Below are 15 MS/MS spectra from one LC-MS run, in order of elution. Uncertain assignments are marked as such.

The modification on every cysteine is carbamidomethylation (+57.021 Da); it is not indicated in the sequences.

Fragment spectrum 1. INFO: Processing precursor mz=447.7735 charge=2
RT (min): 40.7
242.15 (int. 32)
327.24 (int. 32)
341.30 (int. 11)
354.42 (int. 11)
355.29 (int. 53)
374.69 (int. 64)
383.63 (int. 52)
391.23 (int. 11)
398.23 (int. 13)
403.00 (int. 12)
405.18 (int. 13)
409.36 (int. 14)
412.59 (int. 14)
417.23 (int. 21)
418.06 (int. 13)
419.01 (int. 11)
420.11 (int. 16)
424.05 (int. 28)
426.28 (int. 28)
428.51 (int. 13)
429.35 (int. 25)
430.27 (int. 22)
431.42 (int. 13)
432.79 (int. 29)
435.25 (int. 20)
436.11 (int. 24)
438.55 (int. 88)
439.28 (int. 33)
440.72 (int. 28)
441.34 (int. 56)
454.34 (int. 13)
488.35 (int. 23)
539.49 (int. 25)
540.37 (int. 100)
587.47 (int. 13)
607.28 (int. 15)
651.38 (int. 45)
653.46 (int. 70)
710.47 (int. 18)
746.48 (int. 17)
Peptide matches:
  GAILVNAAR[Label:13C(6)15N(4)] (very strong, 99%)
Formula: C32[13C]6H69N9[15N]4O11
Mass error: +0.3 ppm
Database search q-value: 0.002
Neutral mass: 893.532 Da
Assignments: y5+ (540.37), precursor-H2O++ (438.55), y6+ (653.46), y4+ (441.34), b4+ (355.29), b3+ (242.15), y3+ (327.24), b8+ (710.47), b5+ (454.34)

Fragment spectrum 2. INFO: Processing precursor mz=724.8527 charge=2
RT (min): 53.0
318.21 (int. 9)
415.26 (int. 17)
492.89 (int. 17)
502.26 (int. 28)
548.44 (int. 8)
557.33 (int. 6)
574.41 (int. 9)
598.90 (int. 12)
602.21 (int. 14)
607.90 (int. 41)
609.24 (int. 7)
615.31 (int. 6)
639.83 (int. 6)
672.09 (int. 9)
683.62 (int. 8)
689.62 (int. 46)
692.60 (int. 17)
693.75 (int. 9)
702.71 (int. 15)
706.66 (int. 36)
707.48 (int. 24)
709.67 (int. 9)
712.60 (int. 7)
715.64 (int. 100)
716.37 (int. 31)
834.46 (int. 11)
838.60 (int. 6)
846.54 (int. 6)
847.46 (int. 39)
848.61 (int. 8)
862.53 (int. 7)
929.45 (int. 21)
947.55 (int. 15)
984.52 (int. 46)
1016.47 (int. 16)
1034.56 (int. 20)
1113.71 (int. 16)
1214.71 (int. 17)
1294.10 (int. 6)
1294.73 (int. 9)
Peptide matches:
  AYTEHMTISPYK[Label:13C(6)15N(2)] (very strong, 99%)
Formula: C59[13C]6H97N13[15N]2O20S
Mass error: +0.8 ppm
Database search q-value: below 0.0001
Protein match: Allophanate hydrolase subunit 2 (NWMN_0686, A0A0H3KF20)
Taxon: Staphylococcus aureus
Neutral mass: 1447.691 Da
Assignments: precursor-H2O++ (715.64), y11++ (689.62), y8+ (984.52), y10++ (607.90), y7+ (847.46), y4+ (502.26), b8-H2O+ (929.45), b9+ (1034.56), y8++ (492.89), y3+ (415.26), y10+ (1214.71), y9+ (1113.71), b9-H2O+ (1016.47), b8+ (947.55), b5+ (602.21), y10-H2O++ (598.90), b7+ (834.46), b11+ (1294.73), a5+ (574.41), y2+ or b3-H2O+ (318.21), y9-H2O++ (548.44), y7+ M+1 (848.61), y5+ (615.31)

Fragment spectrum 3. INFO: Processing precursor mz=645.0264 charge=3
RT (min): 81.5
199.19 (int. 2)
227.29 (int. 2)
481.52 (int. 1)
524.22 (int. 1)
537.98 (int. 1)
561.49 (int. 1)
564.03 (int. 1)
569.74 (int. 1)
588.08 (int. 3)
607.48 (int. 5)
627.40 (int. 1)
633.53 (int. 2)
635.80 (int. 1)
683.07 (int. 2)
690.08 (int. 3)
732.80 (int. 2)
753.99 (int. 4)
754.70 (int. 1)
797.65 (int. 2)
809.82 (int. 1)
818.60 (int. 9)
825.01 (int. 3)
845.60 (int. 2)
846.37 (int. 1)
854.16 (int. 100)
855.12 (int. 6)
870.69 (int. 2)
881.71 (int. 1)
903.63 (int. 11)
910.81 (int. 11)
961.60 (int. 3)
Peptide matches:
  ILAEQNVEAYQIGHIVK[Label:13C(6)15N(2)] (strong, 90%)
Formula: C81[13C]6H141N21[15N]2O26
Mass error: +0.7 ppm
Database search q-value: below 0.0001
Protein match: Phosphoribosylformylglycinamidine cyclo-ligase (purM, A6QFS9)
Taxon: Staphylococcus aureus
Neutral mass: 1932.057 Da
Assignments: y15++ (854.16), y16++ (910.81), y14++ (818.60), y16+++ (607.48), y13++ (753.99), y12++ (690.08)

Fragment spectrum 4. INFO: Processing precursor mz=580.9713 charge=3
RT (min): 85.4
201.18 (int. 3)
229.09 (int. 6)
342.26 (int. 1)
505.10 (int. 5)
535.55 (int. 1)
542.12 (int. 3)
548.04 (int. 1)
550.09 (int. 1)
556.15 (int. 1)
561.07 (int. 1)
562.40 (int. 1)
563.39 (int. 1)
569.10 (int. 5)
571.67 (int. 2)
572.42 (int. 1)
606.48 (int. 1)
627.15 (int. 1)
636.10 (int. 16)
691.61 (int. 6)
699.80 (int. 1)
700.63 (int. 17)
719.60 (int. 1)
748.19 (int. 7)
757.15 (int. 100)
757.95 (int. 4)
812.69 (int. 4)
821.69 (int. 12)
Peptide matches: not identified
Neutral mass: 1739.892 Da

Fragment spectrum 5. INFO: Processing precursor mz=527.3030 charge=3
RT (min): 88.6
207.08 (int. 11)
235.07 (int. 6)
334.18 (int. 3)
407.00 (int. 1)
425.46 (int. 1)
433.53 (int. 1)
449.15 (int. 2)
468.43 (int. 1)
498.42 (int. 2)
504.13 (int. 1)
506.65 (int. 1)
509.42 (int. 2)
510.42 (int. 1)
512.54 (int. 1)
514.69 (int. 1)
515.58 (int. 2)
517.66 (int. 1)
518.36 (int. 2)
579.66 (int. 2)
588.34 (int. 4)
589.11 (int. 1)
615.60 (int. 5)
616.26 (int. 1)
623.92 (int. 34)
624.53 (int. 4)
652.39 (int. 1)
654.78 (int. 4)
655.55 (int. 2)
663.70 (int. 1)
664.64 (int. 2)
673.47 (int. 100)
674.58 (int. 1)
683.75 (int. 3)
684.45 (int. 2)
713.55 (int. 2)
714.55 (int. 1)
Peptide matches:
  SFVAQIEHTVIVTK[Label:13C(6)15N(2)] (strong, 90%)
Formula: C66[13C]6H118N16[15N]2O21
Mass error: +0.7 ppm
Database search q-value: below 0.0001
Protein match: Methionine aminopeptidase (map, P0A078)
Taxon: Staphylococcus aureus
Neutral mass: 1578.887 Da
Assignments: y12++ (673.47), y11++ (623.92), a2+ (207.08), b2+ (235.07), y10++ (588.34), b3+ (334.18), b13++ (713.55)

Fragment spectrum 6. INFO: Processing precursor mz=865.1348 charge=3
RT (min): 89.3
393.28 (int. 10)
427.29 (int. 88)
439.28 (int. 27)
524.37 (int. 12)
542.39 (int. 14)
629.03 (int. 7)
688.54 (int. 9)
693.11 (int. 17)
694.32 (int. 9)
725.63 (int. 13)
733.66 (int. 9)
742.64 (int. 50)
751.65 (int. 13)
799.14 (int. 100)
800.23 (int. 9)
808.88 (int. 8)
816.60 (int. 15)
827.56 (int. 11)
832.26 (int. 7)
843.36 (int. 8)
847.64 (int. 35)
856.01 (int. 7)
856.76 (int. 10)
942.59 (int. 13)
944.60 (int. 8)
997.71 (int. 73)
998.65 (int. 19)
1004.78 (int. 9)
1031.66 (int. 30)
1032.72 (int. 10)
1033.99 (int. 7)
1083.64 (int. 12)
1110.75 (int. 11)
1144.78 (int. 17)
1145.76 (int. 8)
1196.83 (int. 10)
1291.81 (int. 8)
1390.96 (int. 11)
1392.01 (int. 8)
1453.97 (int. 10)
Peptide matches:
  K[Label:13C(6)15N(2)]IGHTGTLDPEVAGVLPVCIGNATR[Label:13C(6)15N(4)] (strong, 90%)
Formula: C99[13C]12H187N27[15N]6O35S
Mass error: +0.5 ppm
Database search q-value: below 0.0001
Protein match: tRNA pseudouridine synthase B (truB, A6QGH0)
Taxon: Staphylococcus aureus
Neutral mass: 2592.383 Da
Assignments: b16++ (799.14), b4-NH3+ (427.29), y9+ (997.71), b15++ (742.64), b17++ (847.64), y9+ M+1 (998.65), b14++ (693.11), b8+ (816.60), y10+ (1110.75), b15-H2O++ (733.66), y16++ (832.26), b12++ (629.03), b20++ (1033.99)

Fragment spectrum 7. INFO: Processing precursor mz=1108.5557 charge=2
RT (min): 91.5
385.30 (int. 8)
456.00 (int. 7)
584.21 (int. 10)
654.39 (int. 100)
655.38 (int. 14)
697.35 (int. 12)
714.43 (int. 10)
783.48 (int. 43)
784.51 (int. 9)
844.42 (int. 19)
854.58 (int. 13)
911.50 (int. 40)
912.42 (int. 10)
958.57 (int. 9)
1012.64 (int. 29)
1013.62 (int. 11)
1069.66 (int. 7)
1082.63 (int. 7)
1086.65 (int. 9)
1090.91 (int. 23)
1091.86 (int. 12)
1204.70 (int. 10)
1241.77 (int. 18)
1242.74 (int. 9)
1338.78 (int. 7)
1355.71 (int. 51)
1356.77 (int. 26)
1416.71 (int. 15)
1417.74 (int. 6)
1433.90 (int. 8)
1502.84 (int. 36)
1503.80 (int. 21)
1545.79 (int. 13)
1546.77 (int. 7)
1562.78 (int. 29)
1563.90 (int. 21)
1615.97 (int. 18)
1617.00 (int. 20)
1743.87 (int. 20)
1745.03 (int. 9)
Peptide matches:
  MGGNIQLFNQTTGAEPTASIR[Label:13C(6)15N(4)] (very strong, 99%)
Formula: C87[13C]6H152N24[15N]4O32S
Mass error: +1.7 ppm
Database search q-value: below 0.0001
Protein match: 3-phosphoshikimate 1-carboxyvinyltransferase (aroA, A6QH15)
Taxon: Staphylococcus aureus
Neutral mass: 2215.097 Da
Assignments: y6+ (654.39), y13+ (1355.71), y7+ (783.48), y9+ (911.50), y14+ (1502.84), y10+ (1012.64), b15+ (1562.78), y13+ M+1 (1356.77), y14+ M+1 (1503.80), b15+ M+1 (1563.90), y16+ or b17-NH3+ (1743.87), y15+ M+1 (1617.00), b8-NH3+ (844.42), y15+ (1615.97), y12+ (1241.77), b14-NH3+ (1416.71), y6+ M+1 (655.38), y8+ (854.58), b15-NH3+ (1545.79), b7-NH3+ (697.35), y10+ M+1 (1013.62), b6-NH3+ (584.21), b7+ (714.43), y9+ M+1 (912.42), b11+ (1204.70), b9-NH3+ (958.57), b10-NH3+ (1086.65), y7+ M+1 (784.51), y12+ M+1 (1242.74), y3+ (385.30), b15-NH3+ M+1 (1546.77), y13-NH3+ (1338.78), b14-NH3+ M+1 (1417.74)

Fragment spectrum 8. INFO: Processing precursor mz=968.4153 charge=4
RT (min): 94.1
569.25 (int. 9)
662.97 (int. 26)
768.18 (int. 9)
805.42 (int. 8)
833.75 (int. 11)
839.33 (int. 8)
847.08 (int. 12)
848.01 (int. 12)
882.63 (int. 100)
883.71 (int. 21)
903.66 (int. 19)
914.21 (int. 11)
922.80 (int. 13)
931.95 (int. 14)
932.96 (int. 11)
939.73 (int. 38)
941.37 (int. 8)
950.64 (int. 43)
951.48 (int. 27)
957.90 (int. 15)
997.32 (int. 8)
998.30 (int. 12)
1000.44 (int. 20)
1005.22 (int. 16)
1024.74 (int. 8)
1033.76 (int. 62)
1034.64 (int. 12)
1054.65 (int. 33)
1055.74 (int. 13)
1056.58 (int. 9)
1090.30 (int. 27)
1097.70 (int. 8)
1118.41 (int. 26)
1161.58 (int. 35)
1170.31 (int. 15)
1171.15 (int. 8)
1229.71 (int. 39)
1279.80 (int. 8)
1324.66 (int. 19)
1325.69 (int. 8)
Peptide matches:
  NAGFEWR[Label:13C(6)15N(4)]EPGCSMCLGMNPDQVPEGVHCASTSNR[Label:13C(6)15N(4)] (strong, 90%)
Formula: C145[13C]12H240N42[15N]8O54S5
Mass error: -0.5 ppm
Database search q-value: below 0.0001
Protein match: 3-isopropylmalate dehydratase large subunit (leuC, A6QIQ5)
Taxon: Staphylococcus aureus
Neutral mass: 3869.632 Da
Assignments: y16++ (882.63), y19++ (1033.76), b33+++ (1229.71), y17++ (939.73), b18++ (1054.65), y20++ (1090.30), y12++ (662.97), y29+++ (1118.41), b8+ (1000.44), b15++ (903.66), y12+ (1324.66), y18++ (1005.22), y26+++ (957.90), y21++ (1170.31), b16++ (931.95), b14++ (847.08), b17++ (997.32), y12+ M+1 (1325.69), y7+ (805.42), b9+ (1097.70)

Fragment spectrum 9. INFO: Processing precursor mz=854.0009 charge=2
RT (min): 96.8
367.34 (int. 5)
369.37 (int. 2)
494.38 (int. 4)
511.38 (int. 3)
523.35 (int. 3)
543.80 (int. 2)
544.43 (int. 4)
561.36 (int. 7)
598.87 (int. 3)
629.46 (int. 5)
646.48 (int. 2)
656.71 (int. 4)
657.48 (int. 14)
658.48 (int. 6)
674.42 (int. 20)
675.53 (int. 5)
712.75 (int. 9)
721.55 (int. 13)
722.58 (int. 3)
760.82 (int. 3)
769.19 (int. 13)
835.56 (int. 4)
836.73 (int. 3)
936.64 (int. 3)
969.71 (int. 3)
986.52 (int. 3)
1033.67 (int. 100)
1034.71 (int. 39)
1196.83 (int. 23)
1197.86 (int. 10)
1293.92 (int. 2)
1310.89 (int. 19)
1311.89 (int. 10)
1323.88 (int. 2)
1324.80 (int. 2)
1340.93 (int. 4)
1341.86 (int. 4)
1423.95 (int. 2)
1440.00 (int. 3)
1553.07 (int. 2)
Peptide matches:
  AVLLNYPTNPTGVVLK[Label:13C(6)15N(2)] (very strong, 99%)
Formula: C73[13C]6H131N17[15N]2O22
Mass error: +0.8 ppm
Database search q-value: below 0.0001
Protein match: Aminotransferase (NWMN_0919, A0A0H3K7A7)
Taxon: Staphylococcus aureus
Neutral mass: 1705.987 Da
Assignments: y10+ (1033.67), y10+ M+1 (1034.71), y11+ (1196.83), b6+ (674.42), y12+ (1310.89), b6-NH3+ (657.48), y7+ (721.55), y14++ (769.19), y11+ M+1 (1197.86), y12+ M+1 (1311.89), y13++ (712.75), b6-NH3+ M+1 (658.48), y3+ (367.34), b6+ M+1 (675.53), b13+ (1340.93), b13+ M+1 (1341.86), b5-NH3+ (494.38), y8+ (835.56), y11++ (598.87), y9+ (936.64), b9-NH3+ (969.71), b9+ (986.52), b5+ (511.38), y5+ (523.35), b14+ (1440.00), y7+ M+1 (722.58), y13+ (1423.95), a6+ (646.48), a4+ (369.37), b13-NH3+ (1323.88), b15+ (1553.07)

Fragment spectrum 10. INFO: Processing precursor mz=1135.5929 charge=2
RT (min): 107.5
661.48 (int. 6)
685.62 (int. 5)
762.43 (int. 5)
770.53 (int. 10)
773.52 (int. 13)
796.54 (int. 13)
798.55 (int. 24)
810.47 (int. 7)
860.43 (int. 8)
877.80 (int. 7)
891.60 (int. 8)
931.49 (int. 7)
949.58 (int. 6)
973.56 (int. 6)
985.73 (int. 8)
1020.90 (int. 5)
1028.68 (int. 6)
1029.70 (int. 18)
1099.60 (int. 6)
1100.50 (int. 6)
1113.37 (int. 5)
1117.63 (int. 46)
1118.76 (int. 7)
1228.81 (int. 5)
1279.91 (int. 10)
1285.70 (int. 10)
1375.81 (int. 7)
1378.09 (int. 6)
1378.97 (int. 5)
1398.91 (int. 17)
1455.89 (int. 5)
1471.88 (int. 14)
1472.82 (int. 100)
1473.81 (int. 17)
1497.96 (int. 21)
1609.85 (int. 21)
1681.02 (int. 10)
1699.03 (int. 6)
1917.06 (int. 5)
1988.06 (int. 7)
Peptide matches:
  VLYITAHPFNELVSNSMAAGK[Label:13C(6)15N(2)] (very strong, 99%)
Formula: C96[13C]6H160N24[15N]2O30S
Mass error: +2.5 ppm
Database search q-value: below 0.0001
Protein match: FMN-dependent NADH:quinone oxidoreductase (azoR, Q932K5)
Taxon: Staphylococcus aureus
Neutral mass: 2269.171 Da
Assignments: y14+ (1472.82), b7+ (798.55), b13+ (1497.96), y15+ (1609.85), y19++ (1029.70), y14+ M+1 (1473.81), b12+ (1398.91), y8+ (773.52), y15-H2O++ (796.54), y16+ or b15-H2O+ (1681.02), a7+ (770.53), b11+ (1285.70), y17++ (891.60), y10+ (985.73), b8-H2O+ (877.80), b18+ (1988.06), y13+ (1375.81), b15+ (1699.03), b6+ (661.48), b17+ (1917.06), y12+ (1228.81), y14-NH3+ (1455.89)

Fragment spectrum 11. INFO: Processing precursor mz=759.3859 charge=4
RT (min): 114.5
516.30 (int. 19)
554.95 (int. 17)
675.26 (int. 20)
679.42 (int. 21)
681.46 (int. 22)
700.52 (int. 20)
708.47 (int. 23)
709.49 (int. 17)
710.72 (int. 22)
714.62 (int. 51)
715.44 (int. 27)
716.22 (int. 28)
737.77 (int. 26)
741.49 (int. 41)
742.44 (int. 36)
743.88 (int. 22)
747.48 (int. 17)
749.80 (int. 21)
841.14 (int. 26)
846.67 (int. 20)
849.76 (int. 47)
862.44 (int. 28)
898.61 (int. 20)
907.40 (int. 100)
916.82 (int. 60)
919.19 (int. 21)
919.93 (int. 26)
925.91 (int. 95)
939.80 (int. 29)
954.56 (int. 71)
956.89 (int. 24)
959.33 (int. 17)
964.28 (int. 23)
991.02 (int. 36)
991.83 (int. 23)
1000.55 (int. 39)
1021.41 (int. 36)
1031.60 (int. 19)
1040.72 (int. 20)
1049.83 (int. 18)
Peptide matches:
  MQPHLICLDLDGTLLNDNK[Label:13C(6)15N(2)]EISSYTK[Label:13C(6)15N(2)] (strong, 85%)
  something else (very weak, 15%)
Formula: C118[13C]12H212N30[15N]4O44S2
Mass error: +0.8 ppm
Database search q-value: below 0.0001
Protein match: Uncharacterized protein (NWMN_0842, A0A0H3K7S4)
Taxon: Staphylococcus aureus
Neutral mass: 3033.514 Da
Assignments: y16++ (907.40), y24+++ (925.91), y12++ (714.62), y15++ (849.76), y18++ (1021.41), b7-H2O+ (862.44), y17++ (964.28), b9++ (554.95)

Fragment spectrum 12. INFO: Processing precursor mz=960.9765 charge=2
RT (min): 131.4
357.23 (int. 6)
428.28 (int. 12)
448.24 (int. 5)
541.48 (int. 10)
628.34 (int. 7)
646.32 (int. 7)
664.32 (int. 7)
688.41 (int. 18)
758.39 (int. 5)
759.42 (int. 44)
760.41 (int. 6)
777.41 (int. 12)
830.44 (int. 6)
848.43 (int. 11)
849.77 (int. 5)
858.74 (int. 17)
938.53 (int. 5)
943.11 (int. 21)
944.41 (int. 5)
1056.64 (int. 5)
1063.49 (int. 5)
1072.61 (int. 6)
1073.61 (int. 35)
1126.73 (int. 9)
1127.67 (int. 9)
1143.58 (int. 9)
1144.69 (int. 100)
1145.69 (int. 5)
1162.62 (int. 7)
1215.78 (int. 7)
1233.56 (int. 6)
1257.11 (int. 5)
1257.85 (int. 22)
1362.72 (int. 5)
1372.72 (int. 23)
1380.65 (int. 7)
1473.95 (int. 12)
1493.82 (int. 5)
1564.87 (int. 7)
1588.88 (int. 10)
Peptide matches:
  FGQDTDIANTVAFLASDK[Label:13C(6)15N(2)] (very strong, 99%)
Formula: C78[13C]6H129N19[15N]2O30
Mass error: +1.5 ppm
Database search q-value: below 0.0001
Protein match: 3-oxoacyl-[acyl-carrier-protein] reductase FabG (fabG, P0A0H9)
Taxon: Staphylococcus aureus
Neutral mass: 1919.938 Da
Assignments: y11+ (1144.69), y7+ or b7-H2O+ (759.42), y10+ (1073.61), y13+ (1372.72), y12+ (1257.85), y6+ (688.41), y8+ or y16++ (858.74), y4+ (428.28), y14+ (1473.95), b7+ (777.41), b8+ (848.43), y5+ (541.48), y15+ (1588.88), y11-NH3+ (1127.67), y11-H2O+ (1126.73), b13+ (1380.65), b15+ (1564.87), b11+ (1162.62), b6+ (664.32), b6-H2O+ (646.32), b12+ (1233.56), y3+ (357.23), b8-H2O+ (830.44), b14+ (1493.82), b13-H2O+ (1362.72), b4+ (448.24), b10+ (1063.49), y10-NH3+ (1056.64), b9-H2O+ (944.41)

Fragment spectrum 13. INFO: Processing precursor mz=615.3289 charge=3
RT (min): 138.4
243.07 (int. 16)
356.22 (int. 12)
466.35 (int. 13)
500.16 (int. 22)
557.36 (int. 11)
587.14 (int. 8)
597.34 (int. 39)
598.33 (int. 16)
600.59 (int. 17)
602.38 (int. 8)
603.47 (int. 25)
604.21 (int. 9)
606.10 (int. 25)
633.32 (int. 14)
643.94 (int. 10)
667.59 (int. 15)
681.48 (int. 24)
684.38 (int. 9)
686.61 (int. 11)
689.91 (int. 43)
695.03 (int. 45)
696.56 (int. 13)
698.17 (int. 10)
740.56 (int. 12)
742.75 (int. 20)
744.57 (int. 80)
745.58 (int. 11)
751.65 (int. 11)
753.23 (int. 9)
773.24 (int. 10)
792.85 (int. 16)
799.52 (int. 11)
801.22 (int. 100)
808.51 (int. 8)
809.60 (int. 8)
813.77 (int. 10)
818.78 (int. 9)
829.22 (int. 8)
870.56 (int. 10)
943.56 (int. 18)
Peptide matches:
  NNIFEDIQGYALTPLK[Label:13C(6)15N(2)] (strong, 90%)
Formula: C78[13C]6H130N18[15N]2O26
Mass error: +2.3 ppm
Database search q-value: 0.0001
Protein match: Rhamnogalacturonase A/B/Epimerase-like pectate lyase domain-containing protein (NWMN_1855, A0A0H3KHK9)
Taxon: Staphylococcus aureus
Neutral mass: 1842.965 Da
Assignments: b12++ (689.91), y9++ (500.16), b11++ or y6-NH3+ (633.32), y4+ (466.35), b13++ (740.56), y8+ (870.56), y14++ (808.51)

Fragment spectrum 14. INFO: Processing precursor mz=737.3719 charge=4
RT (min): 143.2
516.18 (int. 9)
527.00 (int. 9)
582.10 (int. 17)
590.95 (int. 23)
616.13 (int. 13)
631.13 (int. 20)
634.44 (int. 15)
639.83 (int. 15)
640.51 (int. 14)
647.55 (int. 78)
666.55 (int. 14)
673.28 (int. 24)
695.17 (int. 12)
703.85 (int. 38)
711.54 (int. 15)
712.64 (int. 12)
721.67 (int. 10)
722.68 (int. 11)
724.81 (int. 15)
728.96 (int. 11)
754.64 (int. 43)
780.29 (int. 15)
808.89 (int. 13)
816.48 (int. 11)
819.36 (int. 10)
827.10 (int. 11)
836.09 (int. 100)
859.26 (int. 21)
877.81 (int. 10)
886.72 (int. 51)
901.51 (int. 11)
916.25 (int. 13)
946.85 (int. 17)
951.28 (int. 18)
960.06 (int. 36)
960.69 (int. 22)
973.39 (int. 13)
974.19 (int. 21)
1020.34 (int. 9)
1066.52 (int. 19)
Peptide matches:
  VK[Label:13C(6)15N(2)]R[Label:13C(6)15N(4)]EDAVWDLTQVFADFAEGDFHPK[Label:13C(6)15N(2)] (very weak, 25%)
  something else (moderate, 75%)
Neutral mass: 2945.458 Da
Assignments: y15++ (859.26), b16++ (946.85), b13++ (780.29), b11++ (666.55), b10++ (616.13), y12++ (695.17), b7+ (816.48), y7-H2O+ (819.36), b17++ (1020.34)

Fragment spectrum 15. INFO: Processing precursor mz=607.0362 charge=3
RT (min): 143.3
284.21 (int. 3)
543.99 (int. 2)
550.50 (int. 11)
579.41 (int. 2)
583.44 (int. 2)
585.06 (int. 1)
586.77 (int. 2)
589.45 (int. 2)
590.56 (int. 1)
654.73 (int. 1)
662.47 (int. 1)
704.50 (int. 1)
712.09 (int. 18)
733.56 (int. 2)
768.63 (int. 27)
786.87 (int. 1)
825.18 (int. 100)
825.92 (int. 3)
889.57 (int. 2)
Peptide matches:
  AVLIDAIEAALITAYK[Label:13C(6)15N(2)]K[Label:13C(6)15N(2)] (strong, 85%)
  something else (very weak, 15%)
Formula: C72[13C]12H143N15[15N]4O24
Mass error: +1.7 ppm
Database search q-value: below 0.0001
Protein match: Transcription termination/antitermination protein NusA (nusA, A0A0H3K8E2)
Taxon: Staphylococcus aureus
Neutral mass: 1818.087 Da
Assignments: y15++ (825.18), y14++ (768.63), y13++ (712.09), y15+++ (550.50), b3+ (284.21)

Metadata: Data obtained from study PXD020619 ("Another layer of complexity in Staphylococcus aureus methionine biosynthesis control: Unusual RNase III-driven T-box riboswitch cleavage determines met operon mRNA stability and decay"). Source organism: Staphylococcus aureus subsp. aureus str. Newman. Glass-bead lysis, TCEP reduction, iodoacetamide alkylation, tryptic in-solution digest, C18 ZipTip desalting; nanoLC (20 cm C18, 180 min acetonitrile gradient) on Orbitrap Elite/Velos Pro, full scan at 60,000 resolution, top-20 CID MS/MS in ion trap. The peptides come from proteins digested with trypsin. These are CID spectra. The fragment scans are low resolution (about ±0.5 m/z).